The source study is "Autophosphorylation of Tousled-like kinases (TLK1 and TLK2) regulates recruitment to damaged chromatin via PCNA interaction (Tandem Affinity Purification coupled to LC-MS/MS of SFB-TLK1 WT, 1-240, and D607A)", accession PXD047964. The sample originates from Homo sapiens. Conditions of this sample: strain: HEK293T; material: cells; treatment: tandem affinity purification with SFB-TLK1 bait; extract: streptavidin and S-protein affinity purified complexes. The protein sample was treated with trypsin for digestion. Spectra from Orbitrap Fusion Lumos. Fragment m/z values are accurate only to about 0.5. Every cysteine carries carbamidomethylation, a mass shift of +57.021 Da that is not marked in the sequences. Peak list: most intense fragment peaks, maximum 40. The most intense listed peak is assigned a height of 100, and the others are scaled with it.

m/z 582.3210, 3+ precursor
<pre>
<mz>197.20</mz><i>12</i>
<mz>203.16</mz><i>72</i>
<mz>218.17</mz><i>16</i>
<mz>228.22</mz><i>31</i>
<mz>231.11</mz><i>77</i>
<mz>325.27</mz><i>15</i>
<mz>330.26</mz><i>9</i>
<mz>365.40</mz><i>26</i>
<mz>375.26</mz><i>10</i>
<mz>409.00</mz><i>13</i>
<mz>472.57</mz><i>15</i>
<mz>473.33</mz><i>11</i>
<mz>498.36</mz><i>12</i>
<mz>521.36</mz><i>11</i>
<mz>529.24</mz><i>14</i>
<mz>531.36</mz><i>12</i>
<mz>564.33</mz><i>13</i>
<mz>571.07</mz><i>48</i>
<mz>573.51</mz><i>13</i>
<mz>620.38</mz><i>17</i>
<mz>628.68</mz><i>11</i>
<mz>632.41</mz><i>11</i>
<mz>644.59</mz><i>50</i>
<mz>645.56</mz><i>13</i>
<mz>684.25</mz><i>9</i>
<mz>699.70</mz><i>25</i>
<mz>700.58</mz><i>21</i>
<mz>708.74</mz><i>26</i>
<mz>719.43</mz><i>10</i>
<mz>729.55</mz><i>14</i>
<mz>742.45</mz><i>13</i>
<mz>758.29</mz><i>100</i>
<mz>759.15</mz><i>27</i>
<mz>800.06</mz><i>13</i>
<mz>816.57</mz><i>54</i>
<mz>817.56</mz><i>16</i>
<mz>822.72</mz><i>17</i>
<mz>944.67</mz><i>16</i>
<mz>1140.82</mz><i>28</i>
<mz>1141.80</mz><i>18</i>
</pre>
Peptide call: TEVQFPVKPVVSSEAK (secure)
PTMs: none | Molecular formula: C79H129N19O25 | From protein: Serine/threonine-protein kinase tousled-like 1 (TLK1, Q9UKI8) | Protein positions: 693-708 | Protein's organism: Homo sapiens | Termini: one end was not made by the enzyme
Peak identities: 218.17 y2+ +AK, 521.36 y5+ +SSE, 620.38 y6+ +V, 719.43 y7+ +V, 816.57 y8+ +P, 409.00 y8++, 944.67 y9+ +K, 1140.82 y11+ +PV, 571.07 y11++, 644.59 y12++ +F, 708.74 y13++ +Q, 758.29 y14++ +V, 822.72 y15++ +E, 231.11 b2+ +TE, 330.26 b3+ +V, 800.06 b15++, 203.16 a2+, 699.70 y13-H2O++ or b13++, 817.56 y8+ M+1, 1141.80 y11+ M+1